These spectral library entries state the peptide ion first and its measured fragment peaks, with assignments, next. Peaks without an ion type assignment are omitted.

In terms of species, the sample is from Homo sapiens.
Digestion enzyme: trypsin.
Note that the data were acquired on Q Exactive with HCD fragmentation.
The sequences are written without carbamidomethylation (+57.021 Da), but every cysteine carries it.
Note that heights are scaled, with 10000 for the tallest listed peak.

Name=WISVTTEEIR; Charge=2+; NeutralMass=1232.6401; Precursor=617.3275
Product m/z	rel_int	annotation
159.091	1631	immonium W
175.119	519	y1+
201.123	147	int. IS
272.175	5493	a2+
288.203	638	y2+
300.170	721	b2+
324.170	225	y5++
369.191	372	b3-H2O+
387.202	229	b3+
417.245	147	y3+
546.290	256	y4+
647.336	587	y5+
748.381	1918	y6+
847.449	1194	y7+
916.472	366	y8-H2O+
917.463	125	y8-NH3+
934.481	10000	y8+
1047.566	1098	y9+
Est. probability: 0.99

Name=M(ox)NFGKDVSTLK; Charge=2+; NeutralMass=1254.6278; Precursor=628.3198
Product m/z	rel_int	annotation
120.081	1979	immonium F
129.102	7599	y1-H2O+
130.086	4757	y1-NH3+
147.113	7930	y1+
198.087	3202	b2-CH4SO+
242.186	708	y2-H2O+
245.059	1072	b2-NH3+
260.197	3233	y2+
262.085	5899	b2+
345.156	969	b3-CH4SO+
361.244	1474	y3+
402.176	659	b4-CH4SO+
409.153	3303	b3+
448.276	2988	y4+
497.781	3576	y9++
547.343	3673	y5+
554.803	1966	y10++
596.321	9293	precursor-CH4SO++
619.315	1138	precursor-H2O++
619.808	1723	precursor-NH3++
645.298	640	b6-CH4SO+
662.371	5247	y6+
709.293	1425	b6+
790.465	1536	y7+
808.363	1060	b7+
847.486	10000	y8+
895.398	687	b8+
932.443	817	b9-CH4SO+
978.431	1097	b9-H2O+
994.554	7041	y9+
996.443	1466	b9+
1108.598	1467	y10+
Est. probability: 0.99